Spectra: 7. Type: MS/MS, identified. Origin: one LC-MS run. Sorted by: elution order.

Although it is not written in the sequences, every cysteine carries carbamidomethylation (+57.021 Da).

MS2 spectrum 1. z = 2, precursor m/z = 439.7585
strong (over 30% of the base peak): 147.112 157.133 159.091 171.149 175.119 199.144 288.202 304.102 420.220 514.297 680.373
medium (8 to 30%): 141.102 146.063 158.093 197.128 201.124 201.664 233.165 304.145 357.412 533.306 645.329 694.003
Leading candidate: VVFLTGSR
Assignment confidence: 99%
Also possible: nothing close
Mods: none | Order taken from the database: T5-S7
Fragment assignments: 158.093 y_1-NH3; 171.149 a_2; 175.119 y_1; 199.144 b_2; 420.220 y_4; 533.306 y_5; 680.373 y_6

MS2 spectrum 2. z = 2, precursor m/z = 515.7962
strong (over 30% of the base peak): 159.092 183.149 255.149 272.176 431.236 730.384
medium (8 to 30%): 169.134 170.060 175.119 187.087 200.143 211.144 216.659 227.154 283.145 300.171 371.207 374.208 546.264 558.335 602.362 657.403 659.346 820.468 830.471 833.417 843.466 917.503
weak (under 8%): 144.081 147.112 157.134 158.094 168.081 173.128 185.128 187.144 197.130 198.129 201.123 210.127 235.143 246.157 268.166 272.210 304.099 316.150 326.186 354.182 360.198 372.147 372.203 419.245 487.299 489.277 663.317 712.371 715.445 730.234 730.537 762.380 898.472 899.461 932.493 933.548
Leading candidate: ISDILNTVR
Assignment confidence: 90%
Also possible: nothing close
Mods: none | Order taken from the database: N6-V8
Fragment assignments: 158.094 y_1-NH3; 173.128 a_2; 175.119 y_1; 201.123 b_2; 316.150 b_3; 489.277 y_4; 602.362 y_5; 715.445 y_6; 830.471 y_7; 917.503 y_8
Probably co-isolated: WLAIDANAR, charge 2, m/z 515.28; its peaks: 246.157 y_2; 300.171 b_2; 360.198 y_3; 371.207 b_3; 431.236 y_4; 546.264 y_5; 659.346 y_6; 730.384 y_7; 843.466 y_8

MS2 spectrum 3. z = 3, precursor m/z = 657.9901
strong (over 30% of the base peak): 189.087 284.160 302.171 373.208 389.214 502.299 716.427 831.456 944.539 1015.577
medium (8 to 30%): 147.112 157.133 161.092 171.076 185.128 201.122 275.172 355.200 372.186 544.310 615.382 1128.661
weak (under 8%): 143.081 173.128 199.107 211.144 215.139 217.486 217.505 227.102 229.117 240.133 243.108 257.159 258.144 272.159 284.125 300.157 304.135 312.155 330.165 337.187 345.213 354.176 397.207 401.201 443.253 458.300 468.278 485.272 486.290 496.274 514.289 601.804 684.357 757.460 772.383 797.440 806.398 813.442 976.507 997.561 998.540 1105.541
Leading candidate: AIDSIMNPGTLEEDIPEK
Assignment confidence: 90%
Also possible: nothing close
Mods: none | Order taken from the database: A1-I2, S4-D14, P16-E17
Fragment assignments: 147.112 y_1; 157.133 a_2; 185.128 b_2; 258.144 y_2-H2O; 272.159 a_3; 300.157 b_3; 355.200 y_3-H2O; 373.208 y_3; 468.278 y_4-H2O; 486.290 y_4
Probably co-isolated: TSIAIDTIINQK, charge 2, m/z 658.87; its peaks: 189.087 b_2; 275.172 y_2; 302.171 b_3; 389.214 y_3; 502.299 y_4; 615.382 y_5; 716.427 y_6; 831.456 y_7; 944.539 y_8; 1015.577 y_9; 1128.661 y_10

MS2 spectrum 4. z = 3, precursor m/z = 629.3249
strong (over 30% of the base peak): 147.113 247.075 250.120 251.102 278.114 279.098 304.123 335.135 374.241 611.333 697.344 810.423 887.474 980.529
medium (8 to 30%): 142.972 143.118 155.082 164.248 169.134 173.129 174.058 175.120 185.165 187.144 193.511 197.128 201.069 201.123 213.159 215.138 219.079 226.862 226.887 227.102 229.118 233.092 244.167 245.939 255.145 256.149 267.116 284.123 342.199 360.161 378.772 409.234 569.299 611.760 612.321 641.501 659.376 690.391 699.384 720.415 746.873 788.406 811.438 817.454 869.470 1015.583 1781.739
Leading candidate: MDIEGPEVKVEGLDGGLK
Assignment confidence: 99%
Also possible: nothing close
Mods: none | Order taken from the database: M1-D2, G5-V8, G12-D14, G15-L17
Fragment assignments: 147.113 y_1; 219.079 a_2; 247.075 b_2; 284.123 internal-EGP; 360.161 b_3; 374.241 y_4; 659.376 y_7; 690.391 y_14-H2O^2+; 699.384 y_14^2+; 788.406 y_8; 811.438 y_16-H2O^2+; 869.470 y_9-H2O; 887.474 y_9; 1015.583 y_10

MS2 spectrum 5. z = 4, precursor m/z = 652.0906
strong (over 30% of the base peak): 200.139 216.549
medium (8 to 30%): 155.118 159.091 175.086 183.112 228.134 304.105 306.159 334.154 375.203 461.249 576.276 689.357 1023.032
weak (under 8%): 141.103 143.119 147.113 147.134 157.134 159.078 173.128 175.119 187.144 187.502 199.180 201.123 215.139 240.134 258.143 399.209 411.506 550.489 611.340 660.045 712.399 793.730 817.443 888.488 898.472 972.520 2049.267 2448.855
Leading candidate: NIFWTDSQLDRIEVAKLDGTQR
Assignment confidence: 90%
Also possible: nothing close
Mods: none | Order taken from the database: N1-I2, D6-V14, G19-Q21
Fragment assignments: 159.078 internal-GT; 159.091 imm W; 175.119 y_1; 200.139 a_2; 228.134 b_2; 306.159 internal-FW-CO; 334.154 internal-FW; 375.203 b_3; 461.249 y_4; 576.276 y_5; 689.357 y_6; 817.443 y_7; 888.488 y_8; 972.520 y_17^2+; 1023.032 y_18^2+

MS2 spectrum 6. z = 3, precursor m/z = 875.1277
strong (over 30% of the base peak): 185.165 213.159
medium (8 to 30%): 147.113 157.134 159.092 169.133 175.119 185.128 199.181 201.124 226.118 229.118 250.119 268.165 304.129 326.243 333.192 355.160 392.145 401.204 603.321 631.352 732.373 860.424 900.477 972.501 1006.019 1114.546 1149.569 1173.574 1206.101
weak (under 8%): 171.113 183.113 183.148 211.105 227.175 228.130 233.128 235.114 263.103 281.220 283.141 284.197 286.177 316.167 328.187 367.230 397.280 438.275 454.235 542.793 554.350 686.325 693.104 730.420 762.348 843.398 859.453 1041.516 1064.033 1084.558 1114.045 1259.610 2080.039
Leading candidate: IVLATDPDADRLAVAELQENGVWK
Assignment confidence: 90%
Also possible: nothing close
Mods: none | Order taken from the database: I1-V2, T5-D6, P7-V14, A15-L17, N20-V22
Fragment assignments: 147.113 y_1; 157.134 internal-LA-CO; 159.092 imm W; 171.113 internal-AV; 185.128 internal-LA; 185.165 a_2; 213.159 b_2; 268.165 internal-LAT-H2O; 284.197 internal-VLA; 286.177 internal-LAT; 316.167 y_2-NH3; 326.243 b_3; 333.192 y_2; 397.280 b_4; 401.204 internal-LATD; 603.321 y_5; 732.373 y_6; 843.398 y_7-NH3; 860.424 y_7; 1006.019 y_18^2+; 1084.558 y_9-H2O; 1114.045 y_20^2+; 1114.546 y_20^2+ iso1; 1149.569 y_21^2+; 1173.574 y_10; 1206.101 y_22^2+

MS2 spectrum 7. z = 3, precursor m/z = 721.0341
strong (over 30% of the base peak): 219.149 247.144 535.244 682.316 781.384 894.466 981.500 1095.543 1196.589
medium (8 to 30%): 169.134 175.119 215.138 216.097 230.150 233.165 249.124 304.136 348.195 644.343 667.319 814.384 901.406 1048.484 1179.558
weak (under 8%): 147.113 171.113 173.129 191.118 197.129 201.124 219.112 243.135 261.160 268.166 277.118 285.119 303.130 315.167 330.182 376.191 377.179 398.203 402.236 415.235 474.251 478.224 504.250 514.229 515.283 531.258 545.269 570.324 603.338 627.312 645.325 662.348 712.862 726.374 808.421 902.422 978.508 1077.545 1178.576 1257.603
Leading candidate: FLPVAFPVGNAFSFYQSNR
Assignment confidence: 90%
Also possible: nothing close
Mods: none | Order taken from the database: F1-L2, P3-A11, S17-N18
Fragment assignments: 175.119 y_1; 233.165 a_2; 261.160 b_2; 376.191 y_3; 504.250 y_4; 667.319 y_5; 814.384 y_6; 901.406 y_7; 1048.484 y_8
Probably co-isolated: VFTNSLVFGTSDR, charge 2, m/z 721.87; its peaks: 247.144 b_2; 377.179 y_3; 478.224 y_4; 535.244 y_5; 662.348 b_6; 682.316 y_6; 781.384 y_7; 894.466 y_8; 981.500 y_9; 1095.543 y_10; 1196.589 y_11

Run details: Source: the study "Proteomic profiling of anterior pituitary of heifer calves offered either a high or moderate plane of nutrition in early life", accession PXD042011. The biological source of the sample is Bos taurus. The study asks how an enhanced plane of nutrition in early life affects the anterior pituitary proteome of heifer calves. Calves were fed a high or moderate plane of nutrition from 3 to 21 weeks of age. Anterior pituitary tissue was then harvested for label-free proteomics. The digest was prepared with trypsin. Run on Q Exactive HF, fragmented with HCD.